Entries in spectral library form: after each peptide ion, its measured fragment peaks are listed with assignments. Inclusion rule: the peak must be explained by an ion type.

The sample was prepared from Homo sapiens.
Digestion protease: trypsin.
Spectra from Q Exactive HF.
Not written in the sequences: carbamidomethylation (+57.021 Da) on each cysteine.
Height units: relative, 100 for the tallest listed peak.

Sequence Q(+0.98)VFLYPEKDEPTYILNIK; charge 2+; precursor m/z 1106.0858
201.124 Th, 18.1 [a2]
229.119 Th, 18.8 [b2]
260.197 Th, 22.8 [y2]
358.176 Th, 27.3 [b3-H2O]
374.242 Th, 13.1 [y3]
376.186 Th, 50.4 [b3]
461.278 Th, 7.4 [a4]
471.261 Th, 8.9 [b4-H2O]
487.324 Th, 19.2 [y4]
489.271 Th, 30.6 [b4]
780.417 Th, 21.8 [y13^2]
861.954 Th, 8.4 [y14^2]
862.938 Th, 13.7 [b14^2]
961.583 Th, 8.2 [y8]
992.026 Th, 14.6 [y16^2]
1097.093 Th, 46.9 [precursor-H2O^2]
1097.587 Th, 71.7 [precursor-NH3^2]
1250.602 Th, 16.9 [b10]
1559.834 Th, 100.0 [y13]
1611.779 Th, 13.4 [b13]
1722.878 Th, 15.3 [y14]
1724.869 Th, 21.4 [b14]
1837.908 Th, 13.8 [b15]
Probability: 0.99

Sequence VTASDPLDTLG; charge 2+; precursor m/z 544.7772
86.097 Th, 100.0 [imm(L/I)]
173.129 Th, 12.6 [a2]
183.112 Th, 4.8 [b2-H2O]
183.149 Th, 2.3 [internal-PL-CO]
187.143 Th, 5.3 [internal-TL-CO]
189.123 Th, 12.4 [y2]
201.124 Th, 16.2 [b2]
211.143 Th, 2.6 [internal-PL]
215.139 Th, 6.2 [internal-TL]
244.164 Th, 1.7 [a3]
254.149 Th, 3.1 [b3-H2O]
326.171 Th, 12.5 [internal-DPL]
427.217 Th, 2.1 [internal-PLDT]
441.196 Th, 2.1 [internal-DPLD]
456.209 Th, 2.4 [b5-H2O]
474.215 Th, 9.1 [b5]
571.276 Th, 5.2 [b6]
684.354 Th, 4.8 [b7]
799.376 Th, 5.4 [b8]
882.410 Th, 7.1 [b9-H2O]
900.429 Th, 2.8 [b9]
Probability: 0.99

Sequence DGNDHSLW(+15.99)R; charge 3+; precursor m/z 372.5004
86.097 Th, 81.0 [imm(L/I)]
87.056 Th, 7.9 [imm(N)]
88.040 Th, 76.2 [a1]
110.071 Th, 33.7 [imm(H)]
112.088 Th, 6.4 [imm(R-NH3)]
145.061 Th, 24.4 [a2]
155.045 Th, 15.5 [b2-H2O]
158.092 Th, 6.7 [y1-NH3]
159.092 Th, 8.6 [imm(W)]
173.057 Th, 12.1 [b2]
175.119 Th, 52.5 [y1]
348.684 Th, 6.2 [y5-H2O^2]
357.687 Th, 18.8 [y5^2]
359.183 Th, 6.7 [y2-H2O]
360.168 Th, 7.8 [y2-NH3]
377.193 Th, 100.0 [y2]
406.197 Th, 10.3 [y6-H2O^2]
415.200 Th, 9.6 [y6^2]
463.711 Th, 9.6 [y7-NH3^2]
472.217 Th, 3.3 [y7^2]
490.277 Th, 20.5 [y3]
491.729 Th, 3.2 [y8-H2O^2]
492.221 Th, 3.9 [y8-NH3^2]
500.733 Th, 16.4 [y8^2]
577.309 Th, 59.1 [y4]
714.367 Th, 8.9 [y5]
Probability: 0.90

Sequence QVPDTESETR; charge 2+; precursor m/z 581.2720
200.139 Th, 70.0 [a2]
210.124 Th, 16.5 [b2-H2O]
213.088 Th, 12.8 [internal-PD]
228.134 Th, 22.6 [b2]
276.167 Th, 8.3 [y2]
467.711 Th, 8.0 [y8^2]
492.239 Th, 4.9 [y4]
572.267 Th, 4.6 [precursor-H2O^2]
621.276 Th, 4.9 [y5]
722.334 Th, 25.5 [y6]
837.359 Th, 14.1 [y7]
934.412 Th, 100.0 [y8]
Probability: 0.99